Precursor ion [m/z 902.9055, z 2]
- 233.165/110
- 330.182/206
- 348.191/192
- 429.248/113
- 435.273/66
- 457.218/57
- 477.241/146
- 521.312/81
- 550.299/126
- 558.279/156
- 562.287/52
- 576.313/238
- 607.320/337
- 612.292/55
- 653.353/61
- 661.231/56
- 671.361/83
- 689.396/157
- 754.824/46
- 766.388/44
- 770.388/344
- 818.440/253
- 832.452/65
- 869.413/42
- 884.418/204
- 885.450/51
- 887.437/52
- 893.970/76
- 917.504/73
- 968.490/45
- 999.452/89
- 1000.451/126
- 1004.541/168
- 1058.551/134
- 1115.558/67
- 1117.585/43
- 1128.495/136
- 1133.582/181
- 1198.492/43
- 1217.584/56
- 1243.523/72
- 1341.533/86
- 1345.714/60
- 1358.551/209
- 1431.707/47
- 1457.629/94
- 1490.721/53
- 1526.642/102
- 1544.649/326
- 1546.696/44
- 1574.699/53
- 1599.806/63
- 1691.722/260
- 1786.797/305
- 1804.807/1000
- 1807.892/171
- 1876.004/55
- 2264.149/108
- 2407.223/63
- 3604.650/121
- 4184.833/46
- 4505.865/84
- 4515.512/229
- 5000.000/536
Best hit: LFSVDDEDNYGDFIR 0.85 or LFSVDDEDNYGEFVR 0.10
Theoretical neutral mass: 1803.7952 Da; Mass error: +0.7 ppm; Matched intensity: 47%; Bonds covered: 12 of 14; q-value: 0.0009; Order not shown by the fragments: F13-R15
Fragment matches, taking the likeliest candidate:
- a2, 233.165
- b3-H2O, 330.182
- b3, 348.191
- b4-H2O, 429.248
- y3, 435.273
- y4, 550.299
- b5, 562.287
- y5, 607.320
- y6, 770.388
- y7, 884.418
- y8, 999.452
- y9, 1128.495
- b10, 1198.492
- y10, 1243.523
- y11-NH3, 1341.533
- y11, 1358.551
- y12, 1457.629
- y13-H2O, 1526.642
- y13, 1544.649
- y14, 1691.722
- parent, 1804.807

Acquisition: Sample species: Adineta vaga. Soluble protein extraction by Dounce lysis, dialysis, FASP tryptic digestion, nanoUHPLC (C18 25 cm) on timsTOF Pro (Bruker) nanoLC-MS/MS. The sample: material: whole animal soluble protein extract. The peptides come from proteins digested with trypsin. Note that the instrument was timsTOF Pro.